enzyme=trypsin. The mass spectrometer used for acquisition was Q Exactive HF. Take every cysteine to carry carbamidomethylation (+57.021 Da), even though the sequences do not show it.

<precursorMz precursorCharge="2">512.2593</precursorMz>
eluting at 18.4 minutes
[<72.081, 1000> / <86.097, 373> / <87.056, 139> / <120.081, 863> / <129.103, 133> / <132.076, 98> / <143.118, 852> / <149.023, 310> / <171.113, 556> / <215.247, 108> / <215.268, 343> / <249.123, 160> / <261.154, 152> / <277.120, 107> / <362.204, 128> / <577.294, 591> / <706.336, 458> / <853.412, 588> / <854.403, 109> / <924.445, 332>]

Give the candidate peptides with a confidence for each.
VAFENTTGGK (prob. 99%)

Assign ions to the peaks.
- y3, 261.154
- y4, 362.204
- y6, 577.294
- y7, 706.336
- y8, 853.412
- y9, 924.445
- b2, 171.113
- y1-H2O, 129.103
- a2, 143.118
- int. FE-CO, 249.123
- int. FE, 277.120
- imm. V, 72.081
- imm. N, 87.056
- imm. F, 120.081

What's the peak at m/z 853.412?
m/z: 853.412 | Ion: y8 | Description: the last 8 residues (FENTTGGK), charge 1+

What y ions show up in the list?
y3, y4, y6, y7, y8 and y9.